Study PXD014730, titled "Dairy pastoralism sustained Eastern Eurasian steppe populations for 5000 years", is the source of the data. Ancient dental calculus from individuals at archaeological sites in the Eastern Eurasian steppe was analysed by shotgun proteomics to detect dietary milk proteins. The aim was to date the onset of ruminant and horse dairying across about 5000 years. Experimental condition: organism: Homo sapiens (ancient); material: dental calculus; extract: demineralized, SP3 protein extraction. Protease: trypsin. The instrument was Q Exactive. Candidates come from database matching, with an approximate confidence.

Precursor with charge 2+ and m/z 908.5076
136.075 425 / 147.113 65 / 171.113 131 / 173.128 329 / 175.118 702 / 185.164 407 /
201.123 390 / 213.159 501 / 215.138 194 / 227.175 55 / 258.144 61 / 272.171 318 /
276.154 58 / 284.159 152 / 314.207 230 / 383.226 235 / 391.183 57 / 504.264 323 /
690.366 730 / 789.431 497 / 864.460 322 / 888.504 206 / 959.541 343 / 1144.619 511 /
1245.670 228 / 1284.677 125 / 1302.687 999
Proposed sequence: VLTSLGTGQAVVSVLDEK
Estimated confidence: firm
Modified residues: none
Chemical formula: C79H138N20O28
Monoisotopic mass: 1814.9989 Da
Share of listed intensity explained: 77%
Cleavages seen: 13 of 17
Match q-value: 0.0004
Neutral mass: 1815.001 Da
Fragment annotation:
136.075 425 [n/a] / 147.113 65 [y1] / 171.113 131 [LG internal] / 173.128 329 [SL-CO internal] / 175.118 702 [n/a] / 185.164 407 [a2] /
201.123 390 [SL internal] / 213.159 501 [b2] / 215.138 194 [LT internal] / 227.175 55 [n/a] / 258.144 61 [y2-H2O] / 272.171 318 [n/a] /
276.154 58 [y2] / 284.159 152 [n/a] / 314.207 230 [b3] / 383.226 235 [b4-H2O] / 391.183 57 [y3] / 504.264 323 [y4] /
690.366 730 [y6] / 789.431 497 [y7] / 864.460 322 [n/a] / 888.504 206 [y8] / 959.541 343 [y9] / 1144.619 511 [y11] /
1245.670 228 [y12] / 1284.677 125 [y13-H2O] / 1302.687 999 [y13]